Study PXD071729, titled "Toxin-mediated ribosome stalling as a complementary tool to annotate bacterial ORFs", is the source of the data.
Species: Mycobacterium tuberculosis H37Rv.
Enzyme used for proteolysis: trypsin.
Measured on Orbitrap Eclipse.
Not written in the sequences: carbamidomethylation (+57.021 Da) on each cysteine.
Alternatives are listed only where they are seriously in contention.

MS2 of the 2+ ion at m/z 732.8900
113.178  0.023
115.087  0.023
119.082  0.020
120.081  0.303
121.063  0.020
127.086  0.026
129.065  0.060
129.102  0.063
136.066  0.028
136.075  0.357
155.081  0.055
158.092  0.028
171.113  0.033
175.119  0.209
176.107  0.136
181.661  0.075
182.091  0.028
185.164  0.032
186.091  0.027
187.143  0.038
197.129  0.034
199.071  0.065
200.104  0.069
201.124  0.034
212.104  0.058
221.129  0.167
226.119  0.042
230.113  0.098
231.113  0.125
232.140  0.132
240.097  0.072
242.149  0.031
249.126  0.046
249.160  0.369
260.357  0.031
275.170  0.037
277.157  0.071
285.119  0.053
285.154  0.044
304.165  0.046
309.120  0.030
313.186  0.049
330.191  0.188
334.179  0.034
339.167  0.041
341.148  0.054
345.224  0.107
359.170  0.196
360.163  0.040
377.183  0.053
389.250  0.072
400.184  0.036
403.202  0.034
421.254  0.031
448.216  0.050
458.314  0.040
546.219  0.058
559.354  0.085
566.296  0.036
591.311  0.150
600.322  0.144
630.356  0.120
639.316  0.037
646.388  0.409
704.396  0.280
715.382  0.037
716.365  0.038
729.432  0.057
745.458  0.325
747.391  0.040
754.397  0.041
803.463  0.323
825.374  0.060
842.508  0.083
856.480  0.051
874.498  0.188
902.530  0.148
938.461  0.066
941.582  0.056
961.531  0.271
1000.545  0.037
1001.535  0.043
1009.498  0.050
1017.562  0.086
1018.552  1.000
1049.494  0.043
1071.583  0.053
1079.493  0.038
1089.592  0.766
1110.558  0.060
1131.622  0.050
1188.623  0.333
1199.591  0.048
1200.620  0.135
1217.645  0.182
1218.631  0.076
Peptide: YLGNDVVLSDTLR, 99%
Molecular formula: C64H105N17O22 | Calculated mass: 1463.7620 Da | Explained intensity: 27% | Backbone bonds with an ion: 9 of 12 | Observed mass: 1463.765 Da | Stretches of unproven order: Y1-L2, S9-D10, T11-L12
Fragment matches: a2 (249.160), imm(Y) (136.075), y11 (1188.623), y7 (803.463), y6 (704.396), y1 (175.119), y5 (591.311), y8 (902.530), y9 (1017.562), y3 (389.250), b2 (277.157), b5-NH3 (546.219), y10 (1131.622), b4 (448.216), int(LGN) (285.154), y9-NH3 (1000.545), int(LGND) (400.184), y10 2+ (566.296), b3 (334.179), y1-NH3 (158.092)
Probably mixed in: FTQAGSEVSTLLGR, 2+, precursor 733.39. Ions: y2 (232.140), b2 (249.126), y3 (345.224), b3 (377.183), y5 (559.354), y6 (646.388), y7 (745.458), y8 (874.498), y9 (961.531), y10 (1018.552), y11 (1089.592), y12 (1217.645)